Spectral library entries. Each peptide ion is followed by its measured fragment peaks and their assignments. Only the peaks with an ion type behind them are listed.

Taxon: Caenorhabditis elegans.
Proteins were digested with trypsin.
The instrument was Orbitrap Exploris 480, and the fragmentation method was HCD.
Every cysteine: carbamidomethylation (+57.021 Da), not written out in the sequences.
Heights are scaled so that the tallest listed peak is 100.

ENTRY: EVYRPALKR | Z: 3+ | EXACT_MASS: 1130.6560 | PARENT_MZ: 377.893
MZ,Rel. Int.,annotation
136.075,87,imm. Y
175.118,80,y1
201.123,17,a2
265.639,15,b4-H2O++
301.854,16,y7+++
303.213,19,y2
370.749,16,y6++
371.887,50,parent-H2O+++
372.217,23,parent-NH3+++
452.278,100,y7++
530.273,20,b4-H2O
584.386,23,y5
Confidence: confident

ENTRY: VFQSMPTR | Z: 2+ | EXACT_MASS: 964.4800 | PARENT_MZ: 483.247
MZ,Rel. Int.,annotation
120.080,100,imm. F
158.092,9,y1-NH3
175.118,30,y1
219.148,69,a2
247.143,14,b2
276.133,15,int(FQ)
351.173,30,y6-H2O++
356.192,16,y3-NH3
373.216,40,y3
474.241,5,parent-H2O++
504.256,17,y4
591.289,86,y5
701.332,9,y6-H2O
702.320,25,y6-NH3
719.346,100,y6
866.411,22,y7
Confidence: confident

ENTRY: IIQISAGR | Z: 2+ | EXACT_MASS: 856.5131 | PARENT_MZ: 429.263
MZ,Rel. Int.,annotation
175.118,4,y1
195.607,2,y4++
199.179,70,a2
214.154,5,int(IQ-CO)
215.113,2,y2-NH3
227.174,17,b2
232.139,6,y2
242.148,9,int(IQ)
303.175,6,y3
307.172,25,y6-H2O++
355.233,9,b3
373.180,3,y4-NH3
390.208,32,y4
486.265,1,y5-NH3
503.291,43,y5
613.337,8,y6-H2O
614.325,16,y6-NH3
631.349,100,y6
744.434,14,y7
Confidence: confident